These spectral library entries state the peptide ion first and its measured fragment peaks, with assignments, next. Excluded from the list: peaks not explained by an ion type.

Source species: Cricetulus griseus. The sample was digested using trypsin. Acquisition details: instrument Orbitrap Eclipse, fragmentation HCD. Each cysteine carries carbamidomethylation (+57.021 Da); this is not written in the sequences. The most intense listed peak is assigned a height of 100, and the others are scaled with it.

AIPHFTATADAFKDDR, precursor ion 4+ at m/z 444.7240
157.134 [100%] [a2]  175.119 [28%] [y1]  185.129 [18%] [b2]  290.147 [52%] [y2]  340.673 [11%] [y5++]  376.191 [24%] [y6++]  405.174 [19%] [y3]  433.705 [9%] [y7++]
469.223 [9%] [y8++]  498.905 [54%] [y13+++]  519.747 [16%] [y9++]  531.256 [36%] [y14+++]  533.269 [29%] [y4]  555.266 [17%] [y10++]  605.790 [26%] [y11++]  670.319 [8%] [y12-H2O++]
679.323 [48%] [y12++]  747.853 [8%] [y13++]  751.374 [23%] [y6]  866.401 [25%] [y7]  937.437 [19%] [y8]  1038.485 [14%] [y9]  1109.522 [15%] [y10]  1210.569 [7%] [y11]
Est. probability: 0.99

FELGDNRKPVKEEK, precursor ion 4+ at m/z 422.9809
147.113 [44%] [y1]  249.124 [76%] [a2]  258.146 [29%] [y2-H2O]  276.155 [23%] [y2]  277.118 [35%] [b2]  365.211 [14%] [y6++]  376.556 [32%] [y9+++]  387.188 [14%] [y3-H2O]
433.905 [16%] [y11+++]  471.601 [91%] [y12+++]  533.292 [14%] [y4]  555.821 [13%] [y9-NH3++]  564.332 [49%] [y9++]  641.347 [12%] [y11-H2O++]  650.355 [100%] [y11++]  698.369 [19%] [b12-H2O++]
729.417 [21%] [y6]
Est. probability: 0.99

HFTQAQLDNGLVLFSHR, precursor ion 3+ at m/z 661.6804
175.119 [15%] [y1]  242.150 [17%] [int. QL]  257.140 [10%] [a2]  285.135 [22%] [b2]  293.143 [9%] [b5++]  330.186 [10%] [y5++]  357.174 [9%] [b6++]  379.720 [9%] [y6++]
399.211 [24%] [y3]  514.242 [15%] [b4]  546.280 [64%] [y4]  547.756 [8%] [b10-H2O++]  556.761 [66%] [b10++]  585.280 [19%] [b5]  655.674 [7%] [parent-H2O+++]  656.008 [11%] [parent-NH3+++]
659.364 [100%] [y5]  713.339 [38%] [b6]  758.433 [94%] [y6]  826.423 [14%] [b7]  849.951 [8%] [y15++]  871.517 [13%] [y7]  928.538 [21%] [y8]  941.451 [18%] [b8]
1042.582 [20%] [y9]  1112.514 [53%] [b10]  1157.609 [20%] [y10]  1225.599 [22%] [b11]  1270.692 [8%] [y11]  1324.667 [8%] [b12]
Est. probability: 0.99